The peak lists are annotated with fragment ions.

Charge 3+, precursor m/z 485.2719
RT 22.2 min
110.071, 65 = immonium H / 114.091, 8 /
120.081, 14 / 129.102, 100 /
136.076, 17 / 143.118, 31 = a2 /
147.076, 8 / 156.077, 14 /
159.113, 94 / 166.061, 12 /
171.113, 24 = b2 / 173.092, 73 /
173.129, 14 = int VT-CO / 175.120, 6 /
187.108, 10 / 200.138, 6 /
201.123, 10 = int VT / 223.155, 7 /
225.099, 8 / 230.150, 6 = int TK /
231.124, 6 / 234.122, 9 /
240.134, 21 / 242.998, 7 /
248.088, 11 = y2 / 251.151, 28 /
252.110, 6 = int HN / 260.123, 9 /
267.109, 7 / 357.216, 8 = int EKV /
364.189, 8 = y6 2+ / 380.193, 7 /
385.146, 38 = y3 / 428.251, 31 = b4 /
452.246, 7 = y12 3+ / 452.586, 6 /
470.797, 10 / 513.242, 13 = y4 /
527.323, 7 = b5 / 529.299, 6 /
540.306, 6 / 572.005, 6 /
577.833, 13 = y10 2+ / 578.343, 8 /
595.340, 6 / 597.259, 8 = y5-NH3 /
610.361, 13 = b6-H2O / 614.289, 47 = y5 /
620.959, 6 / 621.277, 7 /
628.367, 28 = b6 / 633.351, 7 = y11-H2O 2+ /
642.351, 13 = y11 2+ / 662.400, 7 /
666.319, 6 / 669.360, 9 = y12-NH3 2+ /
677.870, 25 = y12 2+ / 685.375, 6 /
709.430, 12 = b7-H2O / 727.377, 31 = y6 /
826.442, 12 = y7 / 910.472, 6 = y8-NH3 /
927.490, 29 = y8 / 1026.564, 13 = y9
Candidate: VAEKVTVITKHND
Probability correct: 99%
Share of listed intensity explained: 50%
Cleavages seen: 11 of 12
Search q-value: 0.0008
Neutral mass: 1452.794 Da
Order not fixed by the main ion series: N12-D13

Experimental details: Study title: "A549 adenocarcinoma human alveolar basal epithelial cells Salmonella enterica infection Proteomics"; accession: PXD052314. Species in the dataset: Escherichia coli and Homo sapiens. The sample: strain: A549; material: cells. No protease was added before measurement. Acquisition: HCD on Orbitrap Exploris 480.